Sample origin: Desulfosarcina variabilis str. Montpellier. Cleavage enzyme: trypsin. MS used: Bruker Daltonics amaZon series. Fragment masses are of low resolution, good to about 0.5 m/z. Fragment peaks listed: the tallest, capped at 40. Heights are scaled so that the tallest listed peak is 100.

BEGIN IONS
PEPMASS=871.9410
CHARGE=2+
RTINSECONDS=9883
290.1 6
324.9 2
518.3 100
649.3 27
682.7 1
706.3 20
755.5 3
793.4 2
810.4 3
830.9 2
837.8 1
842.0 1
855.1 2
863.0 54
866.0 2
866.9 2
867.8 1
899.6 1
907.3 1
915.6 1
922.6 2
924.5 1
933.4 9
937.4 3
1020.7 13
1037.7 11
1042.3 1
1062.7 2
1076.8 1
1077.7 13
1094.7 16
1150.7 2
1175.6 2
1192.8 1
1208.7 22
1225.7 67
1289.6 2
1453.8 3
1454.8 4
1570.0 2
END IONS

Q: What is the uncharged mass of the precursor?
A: That works out to 1741.867 Da: (m/z − 1.00728) × 2.

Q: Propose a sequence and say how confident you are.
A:
1. QVNILLENLGMPMDR (0.99)

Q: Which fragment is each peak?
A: 290.1 is y(2) | 518.3 is y(4) | 649.3 is y(5) | 706.3 is y(6) | 810.4 is b(7) | 863.0 is parent-H2O(2+) | 924.5 is b(8) | 933.4 is y(8) | 1020.7 is b(9)-NH3 | 1037.7 is b(9) | 1077.7 is b(10)-NH3 | 1094.7 is b(10) | 1208.7 is b(11)-NH3 | 1225.7 is b(11) | 1453.8 is b(13)

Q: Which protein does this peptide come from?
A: CO dehydrogenase/acetyl-CoA synthase delta subunit TIM barrel domain-containing protein (DSCO28_59750, A0A5K7ZYR5, Desulfosarcina ovata), residues 190 to 204; the same sequence is also encoded elsewhere (other genes: 1).

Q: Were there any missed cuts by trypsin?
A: None.